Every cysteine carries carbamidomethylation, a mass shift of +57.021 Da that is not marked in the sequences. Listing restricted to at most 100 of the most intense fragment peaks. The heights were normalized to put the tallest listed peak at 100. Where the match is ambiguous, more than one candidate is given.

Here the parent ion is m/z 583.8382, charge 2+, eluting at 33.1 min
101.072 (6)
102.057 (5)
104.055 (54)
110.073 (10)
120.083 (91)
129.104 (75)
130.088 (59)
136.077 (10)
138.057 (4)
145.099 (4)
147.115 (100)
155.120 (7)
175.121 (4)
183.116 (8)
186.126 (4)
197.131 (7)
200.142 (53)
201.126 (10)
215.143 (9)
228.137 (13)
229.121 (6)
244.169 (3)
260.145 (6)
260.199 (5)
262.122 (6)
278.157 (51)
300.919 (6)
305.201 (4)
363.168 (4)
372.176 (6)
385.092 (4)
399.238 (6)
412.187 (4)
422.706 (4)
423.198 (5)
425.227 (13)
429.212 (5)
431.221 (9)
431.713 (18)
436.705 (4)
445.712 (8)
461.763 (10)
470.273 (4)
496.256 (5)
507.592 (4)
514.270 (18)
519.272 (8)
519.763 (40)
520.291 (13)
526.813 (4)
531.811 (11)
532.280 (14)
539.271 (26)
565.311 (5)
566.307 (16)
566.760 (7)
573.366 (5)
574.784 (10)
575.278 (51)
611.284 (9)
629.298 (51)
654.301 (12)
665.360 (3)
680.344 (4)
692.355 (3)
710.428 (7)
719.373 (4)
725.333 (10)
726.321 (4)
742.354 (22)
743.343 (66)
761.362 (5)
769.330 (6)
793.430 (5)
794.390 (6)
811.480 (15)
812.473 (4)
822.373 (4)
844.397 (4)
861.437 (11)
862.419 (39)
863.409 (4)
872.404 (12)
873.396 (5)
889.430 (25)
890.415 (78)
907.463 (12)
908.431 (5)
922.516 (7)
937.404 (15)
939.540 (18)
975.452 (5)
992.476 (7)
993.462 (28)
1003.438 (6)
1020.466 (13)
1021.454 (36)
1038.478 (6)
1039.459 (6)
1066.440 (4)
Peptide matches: {"NIQTHAELIK": "99%"}
PTMs: none; Monoisotopic mass: 1165.6455 Da; Error: +14.0 ppm; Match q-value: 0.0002; Stretches of unproven order: A6-E7
Peak assignments: 101.07: Imm-Q; 102.06: Imm-E; 110.07: Imm-H; 129.10: y1-H2O; 130.09: y1-NH3; 147.12: y1; 200.14: a2; 228.14: b2; 260.20: y2; 461.76: y8-NH3^2; 470.27: y8^2; 526.81: y9^2; 573.37: y5; 710.43: y6; 794.39: b7; 811.48: y7; 922.52: y8-NH3; 939.54: y8
Further peaks fit a co-eluting peptide: ELRDNNFMK (2+), giving 278.16: y2; 399.24: b3; 425.23: y3; 514.27: b4; 539.27: y4; 742.35: b6; 889.43: b7; 1020.47: b8

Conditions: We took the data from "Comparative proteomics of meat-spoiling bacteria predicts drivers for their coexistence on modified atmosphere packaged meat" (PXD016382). Recorded for this sample: material: bacterial cells; medium: meat simulation medium; time: exponential growth phase. Protein cleavage by trypsin. MS instrument: Q Exactive HF-X | fragmentation: HCD.